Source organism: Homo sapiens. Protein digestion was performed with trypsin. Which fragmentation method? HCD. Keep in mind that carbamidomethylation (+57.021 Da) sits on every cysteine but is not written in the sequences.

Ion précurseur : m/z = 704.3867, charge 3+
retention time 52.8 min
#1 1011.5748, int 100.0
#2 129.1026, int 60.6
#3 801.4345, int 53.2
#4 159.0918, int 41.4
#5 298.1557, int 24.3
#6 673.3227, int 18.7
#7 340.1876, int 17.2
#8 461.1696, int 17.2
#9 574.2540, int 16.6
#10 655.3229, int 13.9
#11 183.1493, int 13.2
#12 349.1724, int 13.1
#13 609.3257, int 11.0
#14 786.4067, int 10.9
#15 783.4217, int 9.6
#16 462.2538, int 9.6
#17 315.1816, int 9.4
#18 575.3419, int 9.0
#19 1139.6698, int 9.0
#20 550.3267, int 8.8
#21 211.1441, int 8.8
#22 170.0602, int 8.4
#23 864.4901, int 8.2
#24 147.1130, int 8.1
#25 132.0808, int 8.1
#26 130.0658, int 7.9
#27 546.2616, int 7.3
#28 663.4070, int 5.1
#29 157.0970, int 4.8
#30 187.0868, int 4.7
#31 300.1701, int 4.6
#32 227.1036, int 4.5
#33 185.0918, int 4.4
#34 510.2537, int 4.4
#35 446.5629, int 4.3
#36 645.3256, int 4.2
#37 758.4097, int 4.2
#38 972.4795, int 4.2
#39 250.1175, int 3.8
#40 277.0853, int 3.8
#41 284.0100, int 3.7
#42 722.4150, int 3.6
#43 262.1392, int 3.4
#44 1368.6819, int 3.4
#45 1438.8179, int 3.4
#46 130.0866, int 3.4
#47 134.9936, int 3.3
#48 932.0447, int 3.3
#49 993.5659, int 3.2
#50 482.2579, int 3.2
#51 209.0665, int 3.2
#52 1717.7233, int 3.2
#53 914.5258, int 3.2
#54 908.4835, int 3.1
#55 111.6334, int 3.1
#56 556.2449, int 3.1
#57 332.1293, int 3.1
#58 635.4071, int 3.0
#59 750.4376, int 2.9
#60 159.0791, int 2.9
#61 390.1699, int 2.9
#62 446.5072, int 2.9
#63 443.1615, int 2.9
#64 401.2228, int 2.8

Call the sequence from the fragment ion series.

Since the precursor at m/z 704.3867 has charge 3+, its neutral mass is 2110.138 Da.

Take water plus a proton (19.018) as the start and read the y series from the C-terminus:
y1 147.1130: +128.0952 = K
y2 262.1392: +115.0262 = D
y3 349.1724: +87.0332 = S
y4 462.2538: +113.0814 = L/I
y5 575.3419: +113.0881 = L/I
y7 801.4345: +226.0926 = a gap (could be E + P, in either order)
y8 914.5258: +113.0913 = L/I
y9 1011.5748: +97.0490 = P
y10 1139.6698: +128.0950 = K
y12 1438.8179: +299.1481 = a gap (could be L/I + W, in either order)
Step from the final y ion to the whole peptide (MH+): 672.33 = a gap, not read here

b ions in order from the N-terminus, measured from a proton (1.007):
b2 185.0918: +184.0845 = a gap (could be P + S, in either order)
b3 332.1293: +147.0375 = M(+15.99)
b4 461.1696: +129.0403 = E
b5 574.2540: +113.0844 = L/I
b6 673.3227: +99.0687 = V
b7 786.4067: +113.0840 = L/I
b8 972.4795: +186.0728 = W

From these steps alone: <gap 184.0845>M(+15.99)ELVLWKPL<gap 226.0926>LLSDK. Each L may be isoleucine.

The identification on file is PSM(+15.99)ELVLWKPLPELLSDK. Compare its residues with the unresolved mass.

The gap of 184.0845 is PS, calculated 184.085.
The gap of 226.0926 is PE, calculated 226.095.
Its calculated mass is 2110.138 Da, and the precursor gives 2110.138.

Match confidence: 0.99
Ions assigned:
y1 +K	147.1130
y2 +D	262.1392
y3 +S	349.1724
y4 +L	462.2538
y5 +L	575.3419
y7 +PE	801.4345
y7(2+)	401.2228
y8 +L	914.5258
y9 +P	1011.5748
y10 +K	1139.6698
y12 +LW	1438.8179
b2 +PS	185.0918
b3 +M(+15.99)	332.1293
b4 +E	461.1696
b5 +L	574.2540
b6 +V	673.3227
b7 +L	786.4067
b8 +W	972.4795
y1-H2O	129.1026
y1-NH3	130.0866
y7-H2O	783.4217
y9-H2O	993.5659
b4-H2O	443.1615
b5-CH4SO	510.2537
b5-H2O	556.2449
b6-CH4SO	609.3257
b8-CH4SO	908.4835
a2	157.0970
a5	546.2616
a6	645.3256
a7	758.4097
internal PL-CO	183.1493
internal PL	211.1441
internal PE	227.1036
internal M(+15.99)E	277.0853
internal LW	300.1701
internal WK	315.1816
internal LPE	340.1876
internal M(+15.99)EL	390.1699
internal PLPEL	550.3267
internal PLPELL	663.4070
imm. W	159.0918